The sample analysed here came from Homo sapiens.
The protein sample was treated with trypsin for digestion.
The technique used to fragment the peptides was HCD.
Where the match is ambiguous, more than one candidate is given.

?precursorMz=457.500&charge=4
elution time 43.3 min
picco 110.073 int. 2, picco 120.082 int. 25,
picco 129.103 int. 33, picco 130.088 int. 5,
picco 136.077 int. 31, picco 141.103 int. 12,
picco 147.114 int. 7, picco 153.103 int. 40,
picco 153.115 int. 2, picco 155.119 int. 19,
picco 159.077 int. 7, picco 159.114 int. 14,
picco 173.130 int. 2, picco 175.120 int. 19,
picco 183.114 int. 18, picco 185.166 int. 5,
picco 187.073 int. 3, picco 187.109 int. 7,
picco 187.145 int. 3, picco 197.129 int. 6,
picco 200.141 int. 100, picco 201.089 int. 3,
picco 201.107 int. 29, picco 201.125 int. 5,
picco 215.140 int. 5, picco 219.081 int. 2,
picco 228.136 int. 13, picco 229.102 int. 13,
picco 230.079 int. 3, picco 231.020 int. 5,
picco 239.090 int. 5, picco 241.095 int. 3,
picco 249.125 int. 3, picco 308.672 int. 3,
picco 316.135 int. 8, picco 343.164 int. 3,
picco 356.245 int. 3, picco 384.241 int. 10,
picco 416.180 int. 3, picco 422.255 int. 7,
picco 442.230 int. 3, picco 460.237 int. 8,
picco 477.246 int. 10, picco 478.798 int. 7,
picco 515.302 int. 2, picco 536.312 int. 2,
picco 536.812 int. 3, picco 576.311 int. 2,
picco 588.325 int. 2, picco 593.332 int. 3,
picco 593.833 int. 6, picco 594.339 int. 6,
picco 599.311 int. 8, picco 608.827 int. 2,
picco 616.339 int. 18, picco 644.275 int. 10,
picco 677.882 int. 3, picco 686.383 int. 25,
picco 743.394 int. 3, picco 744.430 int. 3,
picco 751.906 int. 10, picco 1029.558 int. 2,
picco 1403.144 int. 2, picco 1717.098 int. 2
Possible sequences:
1. NIPMSVNDIVKPGMRR, probability 0.99
PTMs: none
Theoretical neutral mass: 1825.9655 Da
Taxon: Homo sapiens
Residues whose order the peaks leave open: N1-I2, S5-V6, P12-R15
Assignments:
m/z 175.120: y1
m/z 200.141: a2
m/z 228.136: b2
m/z 308.672: y5²⁺
m/z 316.135: int. PMS
m/z 343.164: int. NDI
m/z 416.180: int. SVND
m/z 422.255: y7²⁺
m/z 442.230: int. VNDI
m/z 478.798: y8²⁺
m/z 536.312: y9²⁺
m/z 536.812: y9²⁺ iso1
m/z 593.332: y10²⁺
m/z 599.311: y5-NH3
m/z 616.339: y5
m/z 644.275: int. PMSVND
m/z 686.383: y12²⁺
m/z 743.394: y13-NH3²⁺
m/z 744.430: y6
m/z 751.906: y13²⁺